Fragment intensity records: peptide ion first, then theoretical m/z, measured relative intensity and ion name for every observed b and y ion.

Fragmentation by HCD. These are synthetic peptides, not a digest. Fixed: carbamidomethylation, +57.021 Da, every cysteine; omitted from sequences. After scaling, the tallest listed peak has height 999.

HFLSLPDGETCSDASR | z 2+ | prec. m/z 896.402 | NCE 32
<peaks>
175.119=60 y1
262.151=20 y2
285.135=729 b2
333.188=180 y3
398.219=150 b3
448.215=10 y4
485.251=150 b4
535.247=20 y5
597.738=50 y11++
598.335=120 b5
695.278=20 y6
796.325=90 y7
810.414=20 b7
925.368=20 y8
982.389=410 y9
996.479=10 b9
1097.416=50 y10
1194.469=999 y11
1307.553=140 y12
1344.589=10 b12
1394.585=290 y13
1459.616=10 b13
1507.669=380 y14
1654.738=80 y15
</peaks>

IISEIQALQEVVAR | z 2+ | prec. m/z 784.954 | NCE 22
<peaks>
175.119=150 y1
227.175=360 b2
246.156=380 y2
314.207=110 b3
345.224=380 y3
443.250=500 b4
444.293=120 y4
507.291=30 y9++
556.334=350 b5
563.833=80 y10++
573.336=250 y5
628.354=30 y11++
671.870=420 y12++
684.393=270 b6
701.394=509 y6
728.412=70 y13++
755.430=310 b7
814.478=519 y7
868.514=210 b8
885.515=709 y8
996.572=180 b9
1013.574=999 y9
1125.615=100 b10
1126.658=340 y10
1224.683=170 b11
1255.700=120 y11
1323.752=150 b12
1342.733=639 y12
1394.789=60 b13
</peaks>

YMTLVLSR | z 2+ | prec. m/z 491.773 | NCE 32
<peaks>
175.119=160 y1
262.151=60 y2
295.111=130 b2
375.235=140 y3
396.159=60 b3
474.303=300 y4
688.435=999 y6
819.476=160 y7
</peaks>